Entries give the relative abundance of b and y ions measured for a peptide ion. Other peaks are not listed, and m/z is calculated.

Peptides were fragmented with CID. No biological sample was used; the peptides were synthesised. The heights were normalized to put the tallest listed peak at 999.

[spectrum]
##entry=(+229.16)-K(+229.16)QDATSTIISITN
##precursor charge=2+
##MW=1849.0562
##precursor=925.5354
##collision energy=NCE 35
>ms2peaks
> 434.225 14 <y4>
> 545.319 28 <b6++>
> 547.309 14 <y5>
> 587.428 153 <b1>
> 595.843 222 <b7++>
> 652.385 597 <b8++>
> 708.927 999 <b9++>
> 715.487 14 <b2>
> 752.443 458 <b10++>
> 808.985 222 <b11++>
> 830.514 264 <b3>
> 859.509 555 <b12++>
> 901.551 69 <b4>
> 1002.598 28 <b5>
> 1020.557 14 <y10>
> 1089.630 14 <b6>
> 1190.678 28 <b7>
> 1303.762 97 <b8>
> 1416.846 83 <b9>
> 1503.878 14 <b10>

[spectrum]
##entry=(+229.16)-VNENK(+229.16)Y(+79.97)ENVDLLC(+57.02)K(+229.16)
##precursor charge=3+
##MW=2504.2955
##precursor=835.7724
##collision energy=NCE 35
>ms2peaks
> 329.239 70 <b1>
> 376.276 150 <y1>
> 443.282 60 <b2>
> 488.789 10 <y6++>
> 522.316 60 <b5++>
> 536.306 280 <y2>
> 545.810 10 <y7++>
> 572.324 120 <b3>
> 610.331 10 <y8++>
> 643.831 80 <b6++>
> 649.390 260 <y3>
> 686.367 80 <b4>
> 708.352 190 <b7++>
> 762.474 629 <y4>
> 765.374 320 <b8++>
> 814.908 280 <b9++>
> 872.421 999 <b10++>
> 877.501 250 <y5>
> 910.475 80 <y10++>
> 928.963 240 <b11++>
> 967.497 170 <y11++>
> 976.570 160 <y6>
> 985.505 340 <b12++>
> 1032.018 60 <y12++>
> 1043.625 20 <b5>
> 1065.521 50 <b13++>
> 1089.039 220 <y13++>
> 1090.613 140 <y7>
> 1219.655 30 <y8>
> 1415.697 30 <b7>

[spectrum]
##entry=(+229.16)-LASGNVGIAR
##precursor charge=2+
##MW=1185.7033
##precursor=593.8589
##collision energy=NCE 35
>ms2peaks
> 175.119 146 <y1>
> 246.156 62 <y2>
> 315.190 250 <y6++>
> 343.254 437 <b1>
> 359.240 42 <y3>
> 414.291 333 <b2>
> 416.262 125 <y4>
> 422.735 42 <y9++>
> 501.323 104 <b3>
> 515.330 146 <y5>
> 558.345 104 <b4>
> 629.373 83 <y6>
> 672.388 354 <b5>
> 686.394 250 <y7>
> 771.456 291 <b6>
> 773.426 458 <y8>
> 828.478 603 <b7>
> 844.464 999 <y9>
> 941.562 395 <b8>
> 1012.599 395 <b9>

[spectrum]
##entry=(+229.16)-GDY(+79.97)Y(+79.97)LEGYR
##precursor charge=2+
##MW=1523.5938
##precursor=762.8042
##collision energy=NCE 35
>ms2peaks
> 287.192 50 <b1>
> 338.182 120 <y2>
> 395.204 879 <y3>
> 402.219 420 <b2>
> 524.246 200 <y4>
> 562.198 20 <y7++>
> 619.712 50 <y8++>
> 637.330 60 <y5>
> 645.248 90 <b3>
> 880.360 40 <y6>
> 888.278 170 <b4>
> 1001.362 310 <b5>
> 1123.390 340 <y7>
> 1130.405 999 <b6>
> 1187.426 210 <b7>
> 1238.417 70 <y8>
> 1350.489 260 <b8>

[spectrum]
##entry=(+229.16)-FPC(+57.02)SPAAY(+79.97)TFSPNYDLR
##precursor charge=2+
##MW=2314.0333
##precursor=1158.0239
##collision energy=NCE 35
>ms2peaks
> 377.239 719 <b1>
> 403.230 30 <y3>
> 474.291 140 <b2>
> 556.772 60 <y9++>
> 566.293 80 <y4>
> 634.322 380 <b3>
> 678.287 40 <y10++>
> 680.336 80 <y5>
> 713.806 220 <y11++>
> 721.354 450 <b4>
> 749.324 120 <y12++>
> 777.389 989 <y6>
> 797.851 110 <y13++>
> 818.407 150 <b5>
> 841.367 80 <y14++>
> 864.421 420 <y7>
> 889.444 430 <b6>
> 921.382 40 <y15++>
> 960.481 310 <b7>
> 969.908 480 <y16++>
> 1011.489 410 <y8>
> 1112.537 829 <y9>
> 1203.511 220 <b8>
> 1304.558 100 <b9>
> 1355.567 220 <y10>
> 1426.604 200 <y11>
> 1451.627 310 <b10>
> 1497.641 320 <y12>
> 1538.659 120 <b11>
> 1594.694 749 <y13>
> 1635.712 70 <b12>
> 1681.726 260 <y14>
> 1749.755 40 <b13>
> 1841.756 390 <y15>
> 1912.818 60 <b14>
> 1938.809 999 <y16>